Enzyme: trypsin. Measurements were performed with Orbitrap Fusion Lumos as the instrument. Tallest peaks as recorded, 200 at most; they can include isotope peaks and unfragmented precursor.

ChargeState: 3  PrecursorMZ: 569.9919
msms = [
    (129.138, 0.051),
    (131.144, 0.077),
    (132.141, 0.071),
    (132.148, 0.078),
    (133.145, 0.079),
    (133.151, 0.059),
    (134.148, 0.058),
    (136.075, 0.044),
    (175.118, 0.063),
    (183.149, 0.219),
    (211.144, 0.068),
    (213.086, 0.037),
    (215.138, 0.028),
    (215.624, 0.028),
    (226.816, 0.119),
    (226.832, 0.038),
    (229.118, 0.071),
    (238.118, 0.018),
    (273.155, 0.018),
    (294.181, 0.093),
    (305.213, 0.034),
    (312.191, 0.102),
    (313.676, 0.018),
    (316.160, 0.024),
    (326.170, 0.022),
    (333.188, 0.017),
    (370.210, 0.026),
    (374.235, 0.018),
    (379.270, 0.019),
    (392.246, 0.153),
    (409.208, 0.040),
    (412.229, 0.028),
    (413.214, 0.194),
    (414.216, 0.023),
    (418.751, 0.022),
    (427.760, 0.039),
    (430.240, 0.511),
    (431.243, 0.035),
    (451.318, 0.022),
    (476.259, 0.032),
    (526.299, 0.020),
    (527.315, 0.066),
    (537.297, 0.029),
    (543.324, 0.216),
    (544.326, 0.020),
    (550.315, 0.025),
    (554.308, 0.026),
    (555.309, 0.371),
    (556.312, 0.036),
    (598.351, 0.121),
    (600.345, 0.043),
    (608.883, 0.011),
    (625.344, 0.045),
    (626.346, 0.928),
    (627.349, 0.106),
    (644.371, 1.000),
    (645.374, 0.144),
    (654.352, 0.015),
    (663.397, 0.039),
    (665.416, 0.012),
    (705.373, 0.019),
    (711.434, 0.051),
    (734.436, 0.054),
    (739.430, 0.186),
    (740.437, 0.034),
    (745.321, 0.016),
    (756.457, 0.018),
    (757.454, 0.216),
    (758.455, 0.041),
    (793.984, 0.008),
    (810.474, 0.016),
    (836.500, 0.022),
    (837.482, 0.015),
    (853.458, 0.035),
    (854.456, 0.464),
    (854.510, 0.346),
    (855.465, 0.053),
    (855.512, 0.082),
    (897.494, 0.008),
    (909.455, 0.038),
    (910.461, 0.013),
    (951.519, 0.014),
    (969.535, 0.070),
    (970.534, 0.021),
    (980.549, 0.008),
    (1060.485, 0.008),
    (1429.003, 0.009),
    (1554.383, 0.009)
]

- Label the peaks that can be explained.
  175.118 y1; 333.188 y3; 430.240 y4; 215.624 y4^2+; 543.324 y5; 644.371 y6; 757.454 y7; 854.510 y8; 427.760 y8^2+; 969.535 y9; 392.246 b1; 555.309 b2; 626.346 b3; 739.430 b4; 854.456 b5; 316.160 y3-17; 412.229 y4-18; 413.214 y4-17; 526.299 y5-17; 836.500 y8-18; 837.482 y8-17; 418.751 y8-18^2+; 537.297 b2-18; 527.315 a2; 598.351 a3; 711.434 a4; 183.149 internal-PI-28; 211.144 internal-PI; 213.086 internal-DP; 215.138 internal-IT; 229.118 internal-ID; 294.181 internal-PIT-18; 312.191 internal-PIT; 326.170 internal-IDP; 136.075 imm. Y; 305.213 cleaved tag; 129.138 reporter; 131.144 reporter; 132.141 reporter; 132.148 reporter; 133.145 reporter; 133.151 reporter; 134.148 reporter; 414.216 y4-17 isotope; 431.243 y4 isotope; 544.326 y5 isotope; 556.312 b2 isotope; 627.349 b3 isotope; 645.374 y6 isotope; 740.437 b4 isotope; 758.455 y7 isotope; 855.465 b5 isotope; 855.512 y8 isotope; 970.534 y9 isotope

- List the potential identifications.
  {"[TMTpro]-SYAIDPITLPSAR": 0.99}

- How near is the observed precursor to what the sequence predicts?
  Calc. m/z 569.9915, error +0.6 ppm.

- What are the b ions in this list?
  b1, b2, b3, b4 and b5.

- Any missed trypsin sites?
  Count: 0.